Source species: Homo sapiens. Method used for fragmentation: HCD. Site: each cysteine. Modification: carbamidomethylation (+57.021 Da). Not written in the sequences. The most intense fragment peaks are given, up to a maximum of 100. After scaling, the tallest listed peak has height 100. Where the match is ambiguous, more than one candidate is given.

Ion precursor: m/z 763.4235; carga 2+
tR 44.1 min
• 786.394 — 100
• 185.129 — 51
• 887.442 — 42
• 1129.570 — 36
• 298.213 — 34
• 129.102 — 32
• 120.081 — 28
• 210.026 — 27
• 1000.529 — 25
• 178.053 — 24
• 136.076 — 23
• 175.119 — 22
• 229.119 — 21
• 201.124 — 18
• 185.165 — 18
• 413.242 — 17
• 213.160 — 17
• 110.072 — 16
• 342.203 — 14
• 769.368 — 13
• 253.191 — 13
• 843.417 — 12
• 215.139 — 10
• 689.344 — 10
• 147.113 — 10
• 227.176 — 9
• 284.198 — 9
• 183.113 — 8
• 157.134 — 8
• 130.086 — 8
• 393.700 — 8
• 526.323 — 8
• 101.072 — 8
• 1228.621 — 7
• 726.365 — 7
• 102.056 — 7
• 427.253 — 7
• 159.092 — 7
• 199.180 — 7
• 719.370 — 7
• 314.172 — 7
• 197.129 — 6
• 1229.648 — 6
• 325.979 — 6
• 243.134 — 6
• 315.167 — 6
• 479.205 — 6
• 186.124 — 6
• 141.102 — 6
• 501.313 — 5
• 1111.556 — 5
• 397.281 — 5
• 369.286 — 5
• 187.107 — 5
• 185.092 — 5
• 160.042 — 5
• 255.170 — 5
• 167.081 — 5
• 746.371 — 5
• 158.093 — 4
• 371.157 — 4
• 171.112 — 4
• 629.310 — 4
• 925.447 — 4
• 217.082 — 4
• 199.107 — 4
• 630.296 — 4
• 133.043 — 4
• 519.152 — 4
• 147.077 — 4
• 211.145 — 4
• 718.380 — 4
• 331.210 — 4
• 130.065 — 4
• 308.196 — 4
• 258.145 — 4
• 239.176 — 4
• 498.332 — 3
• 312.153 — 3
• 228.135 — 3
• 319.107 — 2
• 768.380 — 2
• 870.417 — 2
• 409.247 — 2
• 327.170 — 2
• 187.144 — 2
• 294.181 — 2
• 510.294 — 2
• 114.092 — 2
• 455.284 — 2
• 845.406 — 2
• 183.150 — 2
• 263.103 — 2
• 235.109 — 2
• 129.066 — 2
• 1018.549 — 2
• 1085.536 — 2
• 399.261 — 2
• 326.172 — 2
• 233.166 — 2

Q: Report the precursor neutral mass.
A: 1524.832 Da, obtained as 2 × (m/z − 1.00728).

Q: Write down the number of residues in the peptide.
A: It contains 14 residues.

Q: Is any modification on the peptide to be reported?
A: No, none.

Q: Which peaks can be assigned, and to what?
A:
102.056: imm(E)
133.043: imm(C(cam))
157.134: a2
158.093: y1-NH3
175.119: y1
185.129: b2
284.198: ALV internal
298.213: b3
308.196: PPI internal
342.203: LVE internal
369.286: a4
393.700: y7(2+)
397.281: b4
409.247: ITPP internal
413.242: ALVE internal
455.284: LVEI internal
479.205: y4
498.332: a5
526.323: b5
689.344: y6
768.380: y7-H2O
769.368: y7-NH3
786.394: y7
870.417: y8-NH3
887.442: y8
1000.529: y9
1111.556: y10-H2O
1129.570: y10

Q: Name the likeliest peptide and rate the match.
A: IALVEITPPISCGR (prob. 99%)

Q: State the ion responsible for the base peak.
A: Identity of m/z 786.394: y7 - the last 7 residues (PPISCGR), charge 1+.

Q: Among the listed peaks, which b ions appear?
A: b2, b3, b4 and b5.

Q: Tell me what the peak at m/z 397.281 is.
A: The signal at m/z 397.281 is annotated b4: the first 4 residues (IALV), charge 1+.

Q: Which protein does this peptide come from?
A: Acrosin (ACR, P10323), residues 143 to 156.